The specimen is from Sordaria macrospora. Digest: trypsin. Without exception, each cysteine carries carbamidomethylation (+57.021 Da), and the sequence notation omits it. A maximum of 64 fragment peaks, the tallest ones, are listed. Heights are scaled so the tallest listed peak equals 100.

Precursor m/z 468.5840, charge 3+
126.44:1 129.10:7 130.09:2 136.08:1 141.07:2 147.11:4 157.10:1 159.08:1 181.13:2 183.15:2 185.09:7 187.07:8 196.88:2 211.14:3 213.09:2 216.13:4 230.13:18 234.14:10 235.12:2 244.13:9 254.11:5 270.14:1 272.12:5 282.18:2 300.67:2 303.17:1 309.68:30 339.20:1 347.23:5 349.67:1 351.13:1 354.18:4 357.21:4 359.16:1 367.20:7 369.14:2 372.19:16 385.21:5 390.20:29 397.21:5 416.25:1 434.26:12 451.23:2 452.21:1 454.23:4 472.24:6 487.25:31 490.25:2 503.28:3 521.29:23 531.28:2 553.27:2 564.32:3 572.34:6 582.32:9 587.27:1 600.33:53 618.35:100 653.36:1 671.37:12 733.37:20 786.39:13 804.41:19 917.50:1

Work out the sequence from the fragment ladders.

A precursor at m/z 468.5840 with charge 3+ means a neutral mass of 1402.730 Da.

y series from the C-terminal end, starting value H2O + H+ (19.018):
y1 147.11: +128.09 = K
y2 234.14: +87.03 = S
y3 347.23: +113.09 = L/I
y4 434.26: +87.03 = S
y5 521.29: +87.03 = S
y6 618.35: +97.06 = P
y7 733.37: +115.02 = D
y8 804.41: +71.04 = A
y9 917.50: +113.09 = L/I
Mass difference, last y ion to MH+: 486.24 = an open gap

b ions in order from the N-terminus, measured from a proton (1.007):
b2 216.13: +215.12 = a gap, perhaps K + S
b3 303.17: +87.04 = S
b4 390.20: +87.03 = S
b5 487.25: +97.05 = P
b6 600.33: +113.08 = L/I
b7 671.37: +71.04 = A
b8 786.39: +115.02 = D

Together the steps give <gap 215.12>SSPLADPSSLSK, with each open stretch written as its mass. L is written for L/I.

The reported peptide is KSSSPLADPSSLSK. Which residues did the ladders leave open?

215.12: KS, 215.127 by calculation
Whole peptide: calculated 1402.730 Da, measured 1402.730.

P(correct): 0.99
Fragment annotation:
y1-H2O	129.10
y1-NH3	130.09
y1	147.11
internal SP-CO	157.10
internal AD-CO	159.08
internal PL-CO	183.15
internal SP	185.09
internal AD	187.07
internal PL	211.14
internal DP	213.09
b2	216.13
y2	234.14
b5-H2O^2+	235.12
b5^2+	244.13
internal SSP-H2O	254.11
internal SSP	272.12
internal PLA	282.18
b6^2+	300.67
b3	303.17
y6^2+	309.68
y3	347.23
internal SSSP	359.16
b4-H2O	372.19
internal SSPL	385.21
b4	390.20
internal PLAD	397.21
y4-H2O	416.25
y4	434.26
internal PSSLS	472.24
b5	487.25
y5-H2O	503.28
y5	521.29
a6	572.34
b6-H2O	582.32
b6	600.33
y6	618.35
b7-H2O	653.36
b7	671.37
y7	733.37
b8	786.39
y8	804.41
y9	917.50